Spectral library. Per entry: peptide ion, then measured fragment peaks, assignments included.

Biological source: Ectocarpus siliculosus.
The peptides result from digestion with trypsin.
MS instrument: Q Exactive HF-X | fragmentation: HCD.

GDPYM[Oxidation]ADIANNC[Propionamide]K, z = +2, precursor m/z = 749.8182
* 663.795 -> 1000 (y11++)
* 919.432 -> 866 (y8+)
* 233.129 -> 812 (PY-CO internal)
* 136.076 -> 618 (imm(Y))
* 620.282 -> 608 (y5+)
* 408.159 -> 522 (PYM[Oxidation] internal)
* 1066.466 -> 516 (y9+)
* 261.124 -> 498 (PY internal)
* 848.395 -> 485 (y7+)
* 631.795 -> 475 (y11-CH4SO++)
* 733.370 -> 408 (y6+)
* 549.246 -> 370 (y4+)
* 1002.471 -> 325 (y9-CH4SO+)
* 321.159 -> 313 (y2+)
* 270.108 -> 268 (b3+)
* 440.287 -> 252
* 594.222 -> 235 (PYM[Oxidation]AD internal)
* 129.103 -> 230 (y1-H2O+)
* 435.202 -> 215 (y3+)
* 147.113 -> 212 (y1+)
* 175.120 -> 211
* 580.206 -> 191 (b5+)
* 1229.527 -> 170 (y10+)
* 433.172 -> 169 (b4+)
* 471.340 -> 146
* 479.196 -> 138 (PYM[Oxidation]A internal)
* 732.391 -> 133
* 532.220 -> 122 (y4-NH3+)
* 1165.542 -> 113
* 603.257 -> 112 (y5-NH3+)
* 717.839 -> 108
* 215.490 -> 102
* 405.177 -> 102 (a4+)
* 615.270 -> 99 (y10++)
* 115.087 -> 98
* 516.207 -> 97 (b5-CH4SO+)
* 587.246 -> 97 (b6-CH4SO+)
* 418.175 -> 95 (y3-NH3+)
* 110.072 -> 93
* 147.060 -> 91
* 655.284 -> 82 (y11-NH3++)
* 127.050 -> 81
* 230.083 -> 75
* 651.249 -> 75 (b6+)
* 173.057 -> 74 (b2+)
* 902.414 -> 71
* 334.109 -> 70 (M[Oxidation]AD internal)
* 130.087 -> 69 (y1-NH3+)
* 530.231 -> 67
* 415.164 -> 66 (b4-H2O+)
* 219.081 -> 66 (M[Oxidation]A internal)
* 778.352 -> 61
* 343.237 -> 59
* 686.364 -> 59
* 741.347 -> 55
* 581.217 -> 55
* 305.138 -> 55
* 595.233 -> 54
* 583.275 -> 53
* 707.312 -> 53 (PYM[Oxidation]ADI internal)
* 717.362 -> 52
* 831.379 -> 52
* 252.100 -> 52 (b3-H2O+)
* 242.115 -> 51 (a3+)
Assignment confidence: 90%

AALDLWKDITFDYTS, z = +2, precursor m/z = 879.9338
* 136.076 -> 1000 (imm(Y))
* 207.097 -> 493 (y2+)
* 371.192 -> 475 (b4+)
* 1389.703 -> 323 (b12+)
* 265.118 -> 237 (YT internal)
* 1026.561 -> 236 (b9+)
* 484.276 -> 225 (b5+)
* 364.150 -> 215 (TFD internal)
* 906.436 -> 208
* 913.477 -> 201 (b8+)
* 670.355 -> 185 (b6+)
* 143.082 -> 181 (b2+)
* 189.087 -> 153 (y2-H2O+)
* 237.123 -> 152 (YT-CO internal)
* 300.154 -> 136 (ALD internal)
* 720.355 -> 136
* 251.103 -> 133 (DY-CO internal)
* 1127.609 -> 131 (b10+)
* 263.102 -> 127 (FD internal)
* 256.165 -> 124 (b3+)
* 159.091 -> 118 (imm(W))
* 380.144 -> 114 (DYT internal)
* 229.118 -> 110 (LD internal)
* 211.144 -> 109
* 456.282 -> 106 (a5+)
* 1134.552 -> 104
* 467.175 -> 95 (y4-H2O+)
* 352.149 -> 88 (y3-H2O+)
* 557.269 -> 87
* 279.097 -> 85 (DY internal)
* 129.102 -> 82
* 334.138 -> 79
* 1109.600 -> 78 (b10-H2O+)
* 249.123 -> 76 (TF internal)
* 883.422 -> 74
* 1019.518 -> 73
* 221.129 -> 72 (TF-CO internal)
* 171.077 -> 72
* 1275.651 -> 68
* 1069.497 -> 62
* 342.203 -> 62 (LDL internal)
* 527.208 -> 62
* 201.123 -> 56 (LD-CO internal)
* 426.165 -> 55 (FDY internal)
* 362.134 -> 54 (DYT-H2O internal)
* 642.362 -> 53 (a6+)
* 1247.653 -> 52
* 1089.510 -> 51 (y9+)
* 625.331 -> 50
* 543.292 -> 47 (DLWK internal)
* 1274.672 -> 47 (b11+)
* 605.323 -> 46
* 1276.607 -> 45
* 439.257 -> 44
* 413.238 -> 44 (ALDL internal)
* 658.321 -> 43
* 370.162 -> 42 (y3+)
* 440.253 -> 41
* 185.129 -> 40 (AL internal)
* 330.167 -> 40 (DIT internal)
* 791.403 -> 39
* 136.064 -> 39
* 599.318 -> 39
* 771.400 -> 38
Assignment confidence: 99%

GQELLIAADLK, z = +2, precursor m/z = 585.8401
* 202.108 -> 1000
* 86.097 -> 727 (imm(L/I))
* 123.117 -> 700
* 284.186 -> 573
* 186.088 -> 555 (b2+)
* 284.684 -> 340
* 120.081 -> 291
* 84.081 -> 281 (imm(K-NH3))
* 169.061 -> 279 (b2-NH3+)
* 184.170 -> 274
* 485.287 -> 264
* 143.094 -> 245
* 315.130 -> 245 (b3+)
* 136.076 -> 241
* 630.383 -> 232 (y6+)
* 129.103 -> 218 (y1-H2O+)
* 517.301 -> 201 (y5+)
* 147.113 -> 195 (y1+)
* 260.197 -> 191 (y2+)
* 743.467 -> 186 (y7+)
* 184.134 -> 169
* 81.071 -> 168
* 102.092 -> 161
* 102.056 -> 156 (imm(E))
* 216.124 -> 153
* 245.150 -> 136
* 369.189 -> 132
* 431.711 -> 129
* 175.119 -> 123
* 985.594 -> 123 (y9+)
* 166.159 -> 122
* 129.066 -> 114
* 298.103 -> 112 (b3-NH3+)
* 185.128 -> 111
* 185.164 -> 108
* 157.134 -> 107
* 506.285 -> 105
* 110.072 -> 100
* 371.192 -> 100 (QEL internal)
* 244.109 -> 100
* 385.277 -> 98
* 84.045 -> 95 (imm(E-H2O))
* 325.723 -> 94
* 446.260 -> 89 (y4+)
* 479.267 -> 89
* 862.412 -> 88
* 145.050 -> 87
* 856.555 -> 86 (y8+)
* 384.736 -> 84
* 130.087 -> 80 (y1-NH3+)
* 567.366 -> 77
* 765.358 -> 76
* 651.253 -> 75
* 383.189 -> 74
* 375.223 -> 74 (y3+)
* 332.163 -> 74
* 132.081 -> 73
* 215.139 -> 73
* 233.164 -> 72
* 367.259 -> 71
* 143.118 -> 69
* 159.091 -> 68
* 860.465 -> 68
* 187.088 -> 67
Assignment confidence: 99%

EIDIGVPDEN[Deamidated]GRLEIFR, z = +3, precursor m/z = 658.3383
* 673.838 -> 1000 (y11++)
* 751.883 -> 824 (y13++)
* 445.764 -> 674 (y7++)
* 215.139 -> 500 (a2+)
* 567.798 -> 411 (y9++)
* 865.940 -> 367 (y15++)
* 197.129 -> 266 (VP internal)
* 340.150 -> 261 (b3-H2O+)
* 808.427 -> 234 (y14++)
* 201.123 -> 232 (ID-CO internal)
* 221.129 -> 205
* 937.610 -> 203
* 225.123 -> 184 (b2-H2O+)
* 175.119 -> 173 (y1+)
* 322.187 -> 168 (y2+)
* 503.278 -> 164 (y8++)
* 358.161 -> 158 (b3+)
* 171.113 -> 154 (IG internal)
* 1045.510 -> 152
* 629.866 -> 151
* 136.076 -> 151
* 650.380 -> 142
* 143.118 -> 135 (IG-CO internal)
* 974.471 -> 133
* 957.525 -> 131
* 510.256 -> 126 (b5-H2O+)
* 147.113 -> 123
* 936.610 -> 121
* 723.372 -> 120 (y12++)
* 425.238 -> 118
* 249.123 -> 117
* 286.139 -> 114 (DIG internal)
* 735.441 -> 107
* 665.317 -> 102
* 754.390 -> 90
* 270.181 -> 88 (IGV internal)
* 229.118 -> 86 (ID internal)
* 248.160 -> 84
* 1066.653 -> 79
* 243.133 -> 75 (b2+)
* 400.230 -> 74
* 453.233 -> 70 (b4-H2O+)
* 435.271 -> 62 (y3+)
* 664.413 -> 59
* 274.119 -> 57
* 361.245 -> 54
* 169.133 -> 54 (VP-CO internal)
* 870.469 -> 53
* 620.866 -> 52
* 741.467 -> 52
* 514.326 -> 50
* 1070.622 -> 48
* 457.159 -> 48 (PDEN[Deamidated] internal)
* 890.530 -> 48
* 202.108 -> 48
* 545.334 -> 47
* 848.521 -> 46
* 449.216 -> 46
* 917.456 -> 46
* 480.274 -> 45
* 740.487 -> 45
* 789.476 -> 44
* 513.314 -> 43
* 421.222 -> 43
Assignment confidence: 99%

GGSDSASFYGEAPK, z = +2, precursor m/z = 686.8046
* 719.377 -> 1000
* 718.374 -> 907
* 244.166 -> 812 (y2+)
* 655.864 -> 796
* 428.178 -> 784
* 898.432 -> 672 (y8+)
* 315.203 -> 446 (y3+)
* 664.332 -> 399 (y6+)
* 832.460 -> 390
* 501.270 -> 368 (y5+)
* 969.468 -> 297 (y9+)
* 811.399 -> 271 (y7+)
* 147.113 -> 264 (y1+)
* 299.099 -> 259 (b4-H2O+)
* 203.067 -> 257
* 129.103 -> 256 (y1-H2O+)
* 202.083 -> 244 (b3+)
* 410.168 -> 239
* 1056.498 -> 236 (y10+)
* 317.110 -> 235 (b4+)
* 831.458 -> 234
* 145.098 -> 223
* 115.051 -> 198 (b2+)
* 833.453 -> 187
* 173.093 -> 182
* 399.226 -> 161
* 541.265 -> 152
* 382.172 -> 141
* 136.076 -> 138 (imm(Y))
* 289.187 -> 135
* 386.128 -> 133 (b5-H2O+)
* 300.155 -> 131
* 331.221 -> 129
* 159.077 -> 126
* 184.072 -> 126 (b3-H2O+)
* 175.119 -> 124
* 218.151 -> 120
* 272.089 -> 118 (SDS-H2O internal)
* 226.155 -> 117 (y2-H2O+)
* 457.164 -> 117 (b6-H2O+)
* 572.305 -> 117
* 166.053 -> 114
* 157.061 -> 114
* 169.098 -> 112
* 470.266 -> 110
* 404.141 -> 107 (b5+)
* 185.056 -> 100
* 343.123 -> 100
* 454.268 -> 99
* 130.087 -> 98 (y1-NH3+)
* 242.113 -> 96
* 290.099 -> 95 (SDS internal)
* 277.086 -> 93
* 171.077 -> 89
* 400.186 -> 89
* 240.135 -> 88
* 513.267 -> 86
* 346.211 -> 86
* 271.105 -> 82
* 174.086 -> 77 (a3+)
* 242.078 -> 77
* 904.477 -> 74
* 315.134 -> 74
* 120.081 -> 74 (imm(F))
Assignment confidence: 99%

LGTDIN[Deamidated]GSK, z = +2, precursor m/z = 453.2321
* 86.097 -> 1000 (imm(L/I))
* 129.103 -> 300 (y1-H2O+)
* 425.306 -> 254
* 120.081 -> 249
* 175.119 -> 218
* 147.113 -> 188 (y1+)
* 72.082 -> 179
* 289.162 -> 157
* 406.194 -> 157 (y4+)
* 84.082 -> 154 (imm(K-NH3))
* 70.066 -> 120
* 387.686 -> 120 (y8-H2O++)
* 291.167 -> 119 (y3+)
* 171.113 -> 119 (b2+)
* 130.087 -> 106 (y1-NH3+)
* 519.278 -> 103 (y5+)
* 491.220 -> 102
* 638.291 -> 97
* 185.165 -> 93
* 110.072 -> 92
* 136.076 -> 80
* 143.118 -> 78 (a2+)
* 792.374 -> 76 (y8+)
* 84.045 -> 71
* 74.061 -> 61 (imm(T))
* 102.055 -> 60
* 408.656 -> 59
* 661.372 -> 56
* 634.300 -> 50 (y6+)
* 101.071 -> 49
* 173.093 -> 48
* 444.226 -> 45 (precursor-H2O++)
* 180.102 -> 45
* 158.092 -> 45
* 215.095 -> 44
* 246.181 -> 44
* 201.123 -> 43
* 159.077 -> 41 (GT internal)
* 735.354 -> 39 (y7+)
* 692.352 -> 39
* 115.087 -> 39
* 404.189 -> 39
* 774.361 -> 35 (y8-H2O+)
* 168.066 -> 34
* 131.082 -> 33 (GT-CO internal)
* 244.166 -> 33 (a3+)
* 173.128 -> 33
* 588.317 -> 33
* 323.603 -> 33
* 315.132 -> 32
* 89.072 -> 31
* 157.133 -> 31
* 87.056 -> 30
* 204.134 -> 29
* 112.087 -> 29
* 169.133 -> 28
* 256.176 -> 27
* 251.150 -> 27
* 564.288 -> 25
* 285.166 -> 24
* 233.093 -> 24
* 234.144 -> 24 (y2+)
* 644.368 -> 24
* 215.140 -> 23
Assignment confidence: 99%